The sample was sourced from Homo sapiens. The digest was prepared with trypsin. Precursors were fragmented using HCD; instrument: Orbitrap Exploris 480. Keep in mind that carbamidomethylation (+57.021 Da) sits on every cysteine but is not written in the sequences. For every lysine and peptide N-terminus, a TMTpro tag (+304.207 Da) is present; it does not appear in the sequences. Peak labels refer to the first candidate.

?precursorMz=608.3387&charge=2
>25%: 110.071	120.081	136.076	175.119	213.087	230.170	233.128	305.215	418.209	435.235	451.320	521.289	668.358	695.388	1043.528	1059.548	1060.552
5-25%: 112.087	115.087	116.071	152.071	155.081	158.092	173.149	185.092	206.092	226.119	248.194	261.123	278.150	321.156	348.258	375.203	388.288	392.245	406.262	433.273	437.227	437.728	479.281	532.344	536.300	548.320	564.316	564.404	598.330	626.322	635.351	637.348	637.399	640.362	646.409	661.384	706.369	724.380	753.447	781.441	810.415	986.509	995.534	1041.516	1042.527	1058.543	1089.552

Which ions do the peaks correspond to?
y_1 = 175.119 | y_3 = 435.235 | y_4 = 548.320 | y_5 = 695.388 | y_6 = 810.415 | b_1 = 406.262 | b_2 = 521.289 | b_3 = 668.358 | b_4 = 781.441 | y_1-NH3 = 158.092 | y_2-NH3 = 321.156 | y_3-NH3 = 418.209 | a_3 = 640.362 | a_4 = 753.447 | PY-CO internal = 233.128 | PY internal = 261.123 | imm R-NH3 = 112.087 | imm F = 120.081 | imm Y = 136.076 | cleaved tag = 305.215

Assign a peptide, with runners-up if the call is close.
1. TDFIPYR (confidence 0.99)

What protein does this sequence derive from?
Kinesin-like protein KIF1A (KIF1A, Q12756), residues 301 to 307; it is shared, with other genes numbering 1.

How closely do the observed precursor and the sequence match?
The m/z should be 608.3383 in theory, so the error is +0.7 ppm.